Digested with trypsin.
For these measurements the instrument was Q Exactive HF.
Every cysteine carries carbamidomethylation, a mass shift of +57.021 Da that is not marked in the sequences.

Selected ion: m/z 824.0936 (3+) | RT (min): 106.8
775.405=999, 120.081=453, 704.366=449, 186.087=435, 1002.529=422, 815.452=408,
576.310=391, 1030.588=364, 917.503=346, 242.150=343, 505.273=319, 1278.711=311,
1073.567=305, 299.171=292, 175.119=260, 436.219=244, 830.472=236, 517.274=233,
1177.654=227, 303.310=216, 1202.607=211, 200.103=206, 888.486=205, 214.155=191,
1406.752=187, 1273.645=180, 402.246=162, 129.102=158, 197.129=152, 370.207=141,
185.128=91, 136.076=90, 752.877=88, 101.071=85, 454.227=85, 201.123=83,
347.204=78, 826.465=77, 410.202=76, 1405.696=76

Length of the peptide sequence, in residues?
Residue count: 25.

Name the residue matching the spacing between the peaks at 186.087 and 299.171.
The match is leucine or isoleucine (L/I): gap 113.084, residue mass 113.084.

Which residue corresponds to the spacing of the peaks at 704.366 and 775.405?
Difference 71.039, in line with alanine (A) (residue mass 71.037).

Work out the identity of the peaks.
101.071: Imm-Q, 175.119: y1, 185.128: internal-LA, 186.087: b2, 200.103: internal-AQ, 214.155: internal-LQ-CO, 242.150: internal-LQ, 299.171: b3, 347.204: y3, 370.207: internal-ANLA, 410.202: b4-NH3, 505.273: y5, 576.310: y6, 704.366: y7, 775.405: y8, 888.486: y9, 1002.529: y10, 1073.567: y11, 1202.607: y12, 1273.645: y13

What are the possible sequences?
{"ANLQSAQATLAQAEANLAQASATAR": 0.99}

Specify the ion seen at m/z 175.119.
m/z 175.119 is y1: the last residue (R), charge 1+.

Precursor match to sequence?
Against the calculated m/z of 824.0930, the error is +0.7 ppm.

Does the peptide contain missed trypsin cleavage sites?
No missed cleavages.

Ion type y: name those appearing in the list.
y1, y3, y5, y6, y7, y8, y9, y10, y11, y12 and y13.